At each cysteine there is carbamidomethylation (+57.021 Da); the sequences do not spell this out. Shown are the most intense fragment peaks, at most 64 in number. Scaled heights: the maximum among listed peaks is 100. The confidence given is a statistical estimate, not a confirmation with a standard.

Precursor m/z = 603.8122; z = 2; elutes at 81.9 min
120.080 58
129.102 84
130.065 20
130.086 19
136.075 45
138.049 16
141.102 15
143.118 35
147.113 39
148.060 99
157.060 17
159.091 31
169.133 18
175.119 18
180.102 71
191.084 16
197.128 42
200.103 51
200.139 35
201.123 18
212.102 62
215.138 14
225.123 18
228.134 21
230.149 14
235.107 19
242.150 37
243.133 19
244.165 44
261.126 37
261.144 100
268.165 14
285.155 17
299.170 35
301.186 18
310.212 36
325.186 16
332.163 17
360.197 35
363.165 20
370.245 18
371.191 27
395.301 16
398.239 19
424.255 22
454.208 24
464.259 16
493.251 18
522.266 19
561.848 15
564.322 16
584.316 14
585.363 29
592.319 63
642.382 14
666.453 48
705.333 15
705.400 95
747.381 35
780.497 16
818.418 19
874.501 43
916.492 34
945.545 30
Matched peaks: y1 at 148.06 | y2 at 261.14 | b2 at 242.15 | b3 at 299.17 | b4 at 398.24 | b5 at 584.32 | b6 at 747.38 | b7 at 818.42 | y2-H2O at 243.13 | y3-H2O at 371.19 | b2-NH3 at 225.12 | a4 at 370.25 | QGV internal at 285.16 | YAQ internal at 363.17 | imm. Y at 136.08 | imm. W at 159.09
Plausible peptides:
  IQGVWYAQLE (prob. 99%)
Formula: C57H83N13O16
Share of listed intensity explained: 28%
Bond coverage: 8 of 9
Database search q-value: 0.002
Order taken from the database: I1-Q2

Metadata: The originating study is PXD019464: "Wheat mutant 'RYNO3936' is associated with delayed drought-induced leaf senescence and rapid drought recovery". The sample originates from Triticum aestivum. Sample conditions: material: leaf. Peptides were produced with trypsin as the protease. What were the spectra measured on? Orbitrap Fusion.